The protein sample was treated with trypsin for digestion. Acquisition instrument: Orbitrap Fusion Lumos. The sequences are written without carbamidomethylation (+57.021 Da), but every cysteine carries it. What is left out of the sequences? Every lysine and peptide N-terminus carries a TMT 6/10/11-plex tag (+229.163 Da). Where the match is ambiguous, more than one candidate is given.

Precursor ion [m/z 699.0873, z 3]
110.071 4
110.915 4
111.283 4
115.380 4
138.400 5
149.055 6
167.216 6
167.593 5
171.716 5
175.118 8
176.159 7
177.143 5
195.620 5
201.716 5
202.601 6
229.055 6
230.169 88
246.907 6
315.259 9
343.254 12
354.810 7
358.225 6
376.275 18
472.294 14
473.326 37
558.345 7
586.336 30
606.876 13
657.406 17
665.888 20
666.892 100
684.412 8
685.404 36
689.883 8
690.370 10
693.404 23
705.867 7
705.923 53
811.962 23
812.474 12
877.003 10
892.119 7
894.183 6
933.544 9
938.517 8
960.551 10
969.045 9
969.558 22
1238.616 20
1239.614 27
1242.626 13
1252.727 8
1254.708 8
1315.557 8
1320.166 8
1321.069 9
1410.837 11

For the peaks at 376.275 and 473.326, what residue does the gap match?
The two peaks differ by 97.051; this matches proline (P), residue mass 97.053.

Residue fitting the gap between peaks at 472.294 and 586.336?
Gap: 114.042 | Match: asparagine (N) | Residue mass: 114.043

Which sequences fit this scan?
  IENVPTGPNNKPK, near certain

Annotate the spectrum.
y1 376.28; y2 473.33; y7²⁺ 606.88; y9 1410.84; y9²⁺ 705.92; y11²⁺ 812.47; y12²⁺ 877.00; b1 343.25; b2 472.29; b3 586.34; b4 685.40; b11²⁺ 811.96; a1 315.26; a3 558.35; a4 657.41; parent-NH3³⁺ 693.40; tag ion 230.17

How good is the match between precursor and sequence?
Theory gives m/z 699.0875; the error is then -0.2 ppm.

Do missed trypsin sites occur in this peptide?
Missed sites: 0.

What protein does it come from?
Peptidyl-prolyl cis-trans isomerase (PPIH, G3XEW8), residues 154 to 166.

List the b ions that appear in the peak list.
b1, b2, b3, b4 and b11.